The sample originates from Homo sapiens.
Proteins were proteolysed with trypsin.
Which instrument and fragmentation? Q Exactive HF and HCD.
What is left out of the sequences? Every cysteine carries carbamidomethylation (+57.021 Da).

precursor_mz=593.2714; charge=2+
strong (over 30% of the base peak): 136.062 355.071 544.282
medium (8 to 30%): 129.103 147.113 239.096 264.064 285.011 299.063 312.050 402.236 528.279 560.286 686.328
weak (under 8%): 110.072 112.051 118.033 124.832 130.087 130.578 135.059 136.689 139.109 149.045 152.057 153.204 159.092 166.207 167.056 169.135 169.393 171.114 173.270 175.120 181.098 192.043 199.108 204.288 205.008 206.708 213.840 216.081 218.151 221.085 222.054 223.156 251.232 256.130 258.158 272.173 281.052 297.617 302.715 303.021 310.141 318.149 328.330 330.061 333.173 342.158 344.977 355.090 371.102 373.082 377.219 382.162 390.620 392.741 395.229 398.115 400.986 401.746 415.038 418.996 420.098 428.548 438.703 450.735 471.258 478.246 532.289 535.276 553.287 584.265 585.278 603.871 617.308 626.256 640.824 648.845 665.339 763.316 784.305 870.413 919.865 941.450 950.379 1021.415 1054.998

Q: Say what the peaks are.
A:
147.113 y1 +K
218.151 y2 +A
402.236 y4 +PS
626.256 y6 +GS[Phospho]
763.316 y7 +H
382.162 y7++
438.703 y8++ +L
310.141 b3 +[Gln->pyro-Glu]-QPT
560.286 b5 +LH
617.308 b6 +G
784.305 b7 +S[Phospho]
129.103 y1-H2O
130.087 y1-NH3
471.258 y5-H3PO4
528.279 y6-H3PO4
665.339 y7-H3PO4
333.173 y7-H3PO4++
686.328 b7-H3PO4
870.413 b9-H3PO4
950.379 b9-H2O
941.450 b10-H3PO4
1021.415 b10-H2O
181.098 a2
532.289 a5
544.282 p-H3PO4++
584.265 p-H2O++
256.130 internal PSA
110.072 imm(H)

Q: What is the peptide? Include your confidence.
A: [Gln->pyro-Glu]-QPTLHGS[Phospho]PSAK
Confidence: 99%
Not ruled out: n/a

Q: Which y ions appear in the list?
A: y1, y2, y4, y6, y7 and y8.

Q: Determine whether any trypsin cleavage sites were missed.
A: Missed sites: 0.

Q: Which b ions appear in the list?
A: b3, b5, b6 and b7.

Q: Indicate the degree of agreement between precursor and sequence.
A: From the calculated m/z, 593.2686, an error of +4.7 ppm follows.